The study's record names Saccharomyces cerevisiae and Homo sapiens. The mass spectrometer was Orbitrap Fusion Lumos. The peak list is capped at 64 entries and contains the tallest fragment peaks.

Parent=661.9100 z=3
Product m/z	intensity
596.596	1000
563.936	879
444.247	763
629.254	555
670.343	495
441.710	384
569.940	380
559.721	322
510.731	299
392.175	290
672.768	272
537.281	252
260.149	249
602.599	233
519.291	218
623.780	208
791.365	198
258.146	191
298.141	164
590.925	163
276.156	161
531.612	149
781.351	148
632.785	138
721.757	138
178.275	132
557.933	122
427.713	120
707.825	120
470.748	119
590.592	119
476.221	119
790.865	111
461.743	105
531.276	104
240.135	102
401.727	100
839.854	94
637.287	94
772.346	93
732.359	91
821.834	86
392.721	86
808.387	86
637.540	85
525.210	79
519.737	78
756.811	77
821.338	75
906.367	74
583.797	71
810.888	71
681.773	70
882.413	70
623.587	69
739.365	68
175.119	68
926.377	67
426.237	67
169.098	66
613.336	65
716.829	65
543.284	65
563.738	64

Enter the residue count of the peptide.
15 residues in total.

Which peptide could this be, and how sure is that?
HRRS(+79.97)PS(+79.97)VS(+79.97)S(+79.97)PEPAEK
Probability correct: 99%
Other candidates: none

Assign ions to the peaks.
258.15 [y2-H2O] | 260.15 [b4-H3PO4++] | 276.16 [y2] | 298.14 [int EPA] | 392.18 [b6-H3PO4++] | 426.24 [y4-H2O] | 441.71 [b7-H3PO4++] | 444.25 [y4] | 519.29 [b4-H3PO4] | 525.21 [b8-H3PO4++] | 629.25 [prec-H3PO4+++] | 670.34 [y6] | 721.76 [b11-H3PO4++] | 739.37 [y7-H3PO4] | 882.41 [b7-H3PO4] | 906.37 [y8-H3PO4]

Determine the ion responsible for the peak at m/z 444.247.
The annotation at m/z 444.247 is y4, which stands for the last 4 residues (PAEK), charge 1+.

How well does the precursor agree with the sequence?
Against the calculated m/z of 661.9103, the error is -0.5 ppm.

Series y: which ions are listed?
y2, y4 and y6.